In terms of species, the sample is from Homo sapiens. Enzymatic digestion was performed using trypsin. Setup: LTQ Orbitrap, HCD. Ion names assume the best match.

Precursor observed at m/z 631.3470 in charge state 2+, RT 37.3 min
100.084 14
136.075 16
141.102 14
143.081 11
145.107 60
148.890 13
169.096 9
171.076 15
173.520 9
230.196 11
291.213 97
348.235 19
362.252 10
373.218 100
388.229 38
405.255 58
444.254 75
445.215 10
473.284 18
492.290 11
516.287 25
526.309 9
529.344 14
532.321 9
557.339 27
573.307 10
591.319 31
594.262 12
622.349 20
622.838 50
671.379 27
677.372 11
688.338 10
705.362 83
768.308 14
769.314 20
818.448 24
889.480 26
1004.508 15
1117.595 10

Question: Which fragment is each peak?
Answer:
291.213 y1 +K(itraq4)
405.255 y2 +N
591.319 y3 +E(cam)
705.362 y4 +N
818.448 y5 +L
889.480 y6 +A
1004.508 y7 +D
373.218 b2 +(itraq4)-ID
444.254 b3 +A
557.339 b4 +L
671.379 b5 +N
388.229 y2-NH3
573.307 y3-H2O
688.338 y4-NH3
230.196 a1
529.344 a4
622.349 prec-H2O++
622.838 prec-NH3++
145.107 cleaved tag

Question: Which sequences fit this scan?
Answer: (itraq4)-IDALNE(cam)NK(itraq4)
Posterior probability: 0.90

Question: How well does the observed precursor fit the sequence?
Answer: The expected m/z is 631.3532, making the error -9.7 ppm.

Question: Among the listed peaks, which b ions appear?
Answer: b2, b3, b4 and b5.

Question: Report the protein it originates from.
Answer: Beta-lactoglobulin (LGB, P02754, Bos taurus), residues 100 to 107.